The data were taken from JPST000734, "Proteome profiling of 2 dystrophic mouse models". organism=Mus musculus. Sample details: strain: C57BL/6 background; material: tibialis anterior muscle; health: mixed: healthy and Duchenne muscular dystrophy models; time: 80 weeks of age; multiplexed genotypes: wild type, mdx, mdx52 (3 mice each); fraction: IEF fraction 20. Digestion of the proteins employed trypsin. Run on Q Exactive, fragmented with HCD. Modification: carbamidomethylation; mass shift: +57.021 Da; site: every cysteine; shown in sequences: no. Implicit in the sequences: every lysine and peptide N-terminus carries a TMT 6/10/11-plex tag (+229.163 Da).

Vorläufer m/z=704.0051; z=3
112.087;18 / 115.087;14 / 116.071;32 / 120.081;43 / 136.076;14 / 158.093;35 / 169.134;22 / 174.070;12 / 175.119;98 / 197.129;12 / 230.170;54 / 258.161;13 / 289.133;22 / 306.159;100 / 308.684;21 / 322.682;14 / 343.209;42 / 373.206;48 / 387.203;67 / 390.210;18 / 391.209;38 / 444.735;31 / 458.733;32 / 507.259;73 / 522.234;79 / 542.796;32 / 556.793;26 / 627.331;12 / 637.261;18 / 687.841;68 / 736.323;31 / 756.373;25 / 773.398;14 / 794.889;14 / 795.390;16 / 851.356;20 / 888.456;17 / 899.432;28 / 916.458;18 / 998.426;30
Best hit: EREEE[+14.0157]PVFDVDSEMR (highly likely, 90%)
Protein match: Titin (Ttn, A2ASS6); Protein positions: 27968-27982; Species: Mus musculus; Order not shown by the fragments: E1-R2, S12-E13
Labelled peaks:
mz,ion
112.09,imm(R-NH3)
120.08,imm(F)
158.09,y1-NH3+
169.13,int PV-CO
175.12,y1+
197.13,int PV
230.17,tag ion
258.16,b2++
289.13,y2-NH3+
306.16,y2+
322.68,b3++
387.20,b4++
458.73,b5++
507.26,b6++
522.23,y4+
556.79,b7++
627.33,b3-NH3+
637.26,y5+
687.84,b9++
736.32,y6+
756.37,b4-NH3+
773.40,b4+
794.89,b11++
795.39,b11++ M+1
851.36,y7+
899.43,b5-NH3+
916.46,b5+
998.43,y8+